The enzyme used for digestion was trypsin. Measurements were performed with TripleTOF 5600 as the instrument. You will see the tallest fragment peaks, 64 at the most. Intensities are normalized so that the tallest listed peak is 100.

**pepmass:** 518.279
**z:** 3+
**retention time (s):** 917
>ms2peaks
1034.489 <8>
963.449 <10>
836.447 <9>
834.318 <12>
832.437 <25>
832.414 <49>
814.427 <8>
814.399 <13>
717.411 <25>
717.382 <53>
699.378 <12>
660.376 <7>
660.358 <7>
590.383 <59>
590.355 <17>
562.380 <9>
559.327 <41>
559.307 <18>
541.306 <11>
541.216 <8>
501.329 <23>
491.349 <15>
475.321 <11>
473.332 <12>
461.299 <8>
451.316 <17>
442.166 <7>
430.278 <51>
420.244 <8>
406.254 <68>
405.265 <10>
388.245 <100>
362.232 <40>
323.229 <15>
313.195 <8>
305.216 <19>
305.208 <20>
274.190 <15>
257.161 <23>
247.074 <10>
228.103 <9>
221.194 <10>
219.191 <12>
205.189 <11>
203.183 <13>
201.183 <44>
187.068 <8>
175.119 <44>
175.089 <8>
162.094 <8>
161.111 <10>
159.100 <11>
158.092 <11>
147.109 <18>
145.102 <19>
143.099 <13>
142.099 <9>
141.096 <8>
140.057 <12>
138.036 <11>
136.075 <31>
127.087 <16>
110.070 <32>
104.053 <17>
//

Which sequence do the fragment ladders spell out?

Taking the precursor at m/z 518.279 with its charge of 3+, we get a neutral mass of 1551.815 Da.

Reading from the C-terminal end, the y series starts at water plus a proton (19.018):
y1 175.119: +156.101 = R
y2 274.190: +99.071 = V
y? 430.278: +156.088 = a mass that would fit R, or G + V
y? 559.327: +129.049 = E
y? 660.376: +101.049 = T
y? 717.382: +57.006 = G
y? 832.414: +115.032 = D
y? 963.449: +131.035 = M
y? 1034.489: +71.040 = A
Final y -> MH+: 518.33 = a mass that would fit L/I + T, after taking off the terminal +304.21

In the b series, reading runs from the N-terminus and begins at a proton (1.007):
b1 406.254: +405.247 = T with the terminal +304.21
b3 590.383: +184.129 = a mass that would fit A + L/I
b5 836.447: +246.064 = a mass that would fit D + M

Between the cleavages of b 406.254 and y 1034.489, by the precursor mass: 113.09 = L/I

Partial sequence: (+304.21)-TLAMDGTE<156.088>VR. Mass does not tell L from I, so L stands for either.

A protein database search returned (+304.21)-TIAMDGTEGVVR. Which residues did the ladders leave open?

Gap 156.088 -> GV (156.090)
Calculated mass 1551.823 Da; observed 1551.815 Da.

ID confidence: 99%
Peak labels: 406.25 is b1, 590.38 is b3, 717.38 is y7, 430.28 is y4, 832.41 is y8, 175.12 is y1, 559.33 is y5, 257.16 is y2-17, 501.33 is b2-18, 104.05 is M immonium, 274.19 is y2, 491.35 is a2, 814.40 is y8-18, 699.38 is y7-18, 158.09 is y1-17, 541.31 is y5-18, 247.07 is MD internal, 963.45 is y9, 562.38 is a3, 836.45 is b5, 1034.49 is y10, 660.38 is y6